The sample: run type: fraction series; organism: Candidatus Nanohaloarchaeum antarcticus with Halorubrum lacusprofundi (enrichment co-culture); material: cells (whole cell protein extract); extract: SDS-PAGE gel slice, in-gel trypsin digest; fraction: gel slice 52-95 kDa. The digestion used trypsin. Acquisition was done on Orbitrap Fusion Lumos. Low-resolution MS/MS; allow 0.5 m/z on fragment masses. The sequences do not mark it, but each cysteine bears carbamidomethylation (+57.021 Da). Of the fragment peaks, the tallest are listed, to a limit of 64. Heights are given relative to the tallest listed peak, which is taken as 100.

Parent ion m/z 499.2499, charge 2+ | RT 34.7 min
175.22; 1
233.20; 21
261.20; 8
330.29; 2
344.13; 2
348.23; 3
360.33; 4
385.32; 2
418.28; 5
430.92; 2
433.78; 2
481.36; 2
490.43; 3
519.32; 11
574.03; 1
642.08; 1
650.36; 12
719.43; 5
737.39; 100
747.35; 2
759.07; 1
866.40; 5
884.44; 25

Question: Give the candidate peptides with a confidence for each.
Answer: LFSMTGWR - very high

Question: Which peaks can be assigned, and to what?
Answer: 175.22 is y1, 233.20 is a2, 261.20 is b2, 330.29 is b3-H2O, 348.23 is b3, 360.33 is y6-H2O(2+), 418.28 is y3, 433.78 is y7-H2O(2+), 490.43 is p-H2O(2+), 519.32 is y4, 650.36 is y5, 719.43 is y6-H2O, 737.39 is y6, 866.40 is y7-H2O, 884.44 is y7

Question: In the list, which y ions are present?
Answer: y1, y3, y4, y5, y6 and y7.

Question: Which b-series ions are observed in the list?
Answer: b2 and b3.